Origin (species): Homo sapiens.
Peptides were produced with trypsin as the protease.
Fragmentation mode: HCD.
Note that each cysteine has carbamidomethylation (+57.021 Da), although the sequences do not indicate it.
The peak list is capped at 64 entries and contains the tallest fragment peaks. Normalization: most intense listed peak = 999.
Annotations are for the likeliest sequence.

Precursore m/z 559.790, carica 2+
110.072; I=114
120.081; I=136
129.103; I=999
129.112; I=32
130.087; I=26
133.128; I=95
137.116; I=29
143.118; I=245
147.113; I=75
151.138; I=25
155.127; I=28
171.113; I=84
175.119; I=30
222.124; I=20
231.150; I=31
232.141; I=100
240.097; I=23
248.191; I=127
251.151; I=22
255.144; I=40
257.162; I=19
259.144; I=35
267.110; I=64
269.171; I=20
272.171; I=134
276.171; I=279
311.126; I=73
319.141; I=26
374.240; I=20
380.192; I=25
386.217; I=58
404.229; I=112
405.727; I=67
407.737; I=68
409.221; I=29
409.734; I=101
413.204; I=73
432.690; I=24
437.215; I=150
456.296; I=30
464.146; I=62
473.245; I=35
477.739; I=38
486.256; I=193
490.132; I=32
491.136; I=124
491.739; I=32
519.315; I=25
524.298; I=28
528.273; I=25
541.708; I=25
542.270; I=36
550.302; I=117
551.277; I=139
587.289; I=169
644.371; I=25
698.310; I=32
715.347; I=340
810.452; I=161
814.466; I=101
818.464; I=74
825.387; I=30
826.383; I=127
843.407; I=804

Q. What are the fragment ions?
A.
ion	m/z
y1 +R	175.119
y2 +P	272.171
y3 +N	386.217
y4 +S	473.245
y5 +N	587.289
y6 +Q	715.347
y7 +Q	843.407
y8++ +K	486.256
b2 +FK	276.171
b3 +Q	404.229
y2-NH3	255.144
y7-H2O	825.387
y7-NH3	826.383
y7-H2O++	413.204
y8-NH3++	477.739
b2-NH3	259.144
parent-NH3++	551.277
internal KQ	257.162
F immonium	120.081
R immonium	129.112

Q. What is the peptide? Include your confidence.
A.
1. FKQQNSNPR (prob. 99%)